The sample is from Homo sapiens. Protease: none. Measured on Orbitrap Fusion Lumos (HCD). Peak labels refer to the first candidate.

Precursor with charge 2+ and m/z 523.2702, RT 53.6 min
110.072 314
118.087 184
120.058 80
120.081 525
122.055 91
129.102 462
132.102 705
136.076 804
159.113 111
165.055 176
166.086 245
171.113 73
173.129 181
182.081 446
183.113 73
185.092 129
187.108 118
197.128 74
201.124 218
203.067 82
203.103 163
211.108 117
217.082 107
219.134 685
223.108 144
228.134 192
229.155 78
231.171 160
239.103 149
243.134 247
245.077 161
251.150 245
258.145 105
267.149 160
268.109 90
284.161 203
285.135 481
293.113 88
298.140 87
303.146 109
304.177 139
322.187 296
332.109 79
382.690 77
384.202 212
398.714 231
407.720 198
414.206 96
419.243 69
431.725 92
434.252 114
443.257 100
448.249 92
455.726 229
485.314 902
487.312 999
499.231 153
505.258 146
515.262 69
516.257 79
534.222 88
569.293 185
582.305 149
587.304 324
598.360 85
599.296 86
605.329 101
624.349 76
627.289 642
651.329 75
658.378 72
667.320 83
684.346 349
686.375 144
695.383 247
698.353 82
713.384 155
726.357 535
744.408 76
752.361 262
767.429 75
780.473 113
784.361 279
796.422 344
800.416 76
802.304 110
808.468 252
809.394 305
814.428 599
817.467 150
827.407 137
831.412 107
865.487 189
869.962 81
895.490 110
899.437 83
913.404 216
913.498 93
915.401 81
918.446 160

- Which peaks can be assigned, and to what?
  imm. H = 110.07 | y1 = 118.09 | imm. F = 120.08 | y2-H2O = 201.12 | y2 = 219.13 | b2 = 285.14 | b3 = 384.20 | b7^2 = 414.21 | b8-H2O^2 = 455.73 | b4 = 499.23 | a5 = 599.30 | b5 = 627.29 | b6 = 726.36 | b7-H2O = 809.39 | b7 = 827.41

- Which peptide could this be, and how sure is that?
  FHVDQVTTV 99%

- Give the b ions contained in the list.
  b2, b3, b4, b5, b6 and b7.

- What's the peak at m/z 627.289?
  m/z 627.289: b5, the first 5 residues (FHVDQ), charge 1+.

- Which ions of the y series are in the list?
  y1 and y2.

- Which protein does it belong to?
  Alpha-1-antitrypsin (SERPINA1, P01009), residues 232 to 240.